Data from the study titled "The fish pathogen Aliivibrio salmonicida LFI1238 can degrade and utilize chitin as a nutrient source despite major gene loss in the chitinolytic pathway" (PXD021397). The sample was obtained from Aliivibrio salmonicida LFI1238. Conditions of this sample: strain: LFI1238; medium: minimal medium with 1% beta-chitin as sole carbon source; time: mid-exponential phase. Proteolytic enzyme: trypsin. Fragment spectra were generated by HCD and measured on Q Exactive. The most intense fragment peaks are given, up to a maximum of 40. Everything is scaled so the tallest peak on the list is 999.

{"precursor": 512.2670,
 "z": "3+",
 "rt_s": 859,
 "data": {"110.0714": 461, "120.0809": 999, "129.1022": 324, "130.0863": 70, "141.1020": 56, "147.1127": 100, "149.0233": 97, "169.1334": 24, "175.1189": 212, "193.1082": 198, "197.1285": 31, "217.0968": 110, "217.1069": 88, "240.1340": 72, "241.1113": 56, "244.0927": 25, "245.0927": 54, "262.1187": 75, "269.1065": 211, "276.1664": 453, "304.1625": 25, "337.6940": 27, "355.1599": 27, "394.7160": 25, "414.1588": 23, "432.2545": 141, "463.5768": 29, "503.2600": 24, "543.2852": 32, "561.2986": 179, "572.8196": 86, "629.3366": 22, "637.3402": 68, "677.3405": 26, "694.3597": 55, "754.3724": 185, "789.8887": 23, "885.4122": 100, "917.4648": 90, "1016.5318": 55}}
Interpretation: FNEKVENIEKER
ID confidence: very strong
Modified residues: none
Chemical formula: C66H107N19O23
Theoretical neutral mass: 1533.7787 Da
Share of listed intensity explained: 43%
Backbone bonds with an ion: 11 of 11
Protein: tRNA uridine 5-carboxymethylaminomethyl modification enzyme MnmG (mnmG, B6EHU8)
Organism: Aliivibrio salmonicida
Neutral mass: 1533.779 Da
Residues the ladder does not order: none
Peak annotations: 120.0809 is immonium F, 175.1189 is y(1), 244.0927 is internal NE, 245.0927 is b(2)-NH3, 262.1187 is b(2), 304.1625 is y(2), 337.6940 is y(5)++, 394.7160 is y(6)++, 432.2545 is y(3), 543.2852 is y(4)-H2O, 561.2986 is y(4), 572.8196 is y(9)++, 637.3402 is y(10)++, 694.3597 is y(11)++, 917.4648 is y(7), 1016.5318 is y(8)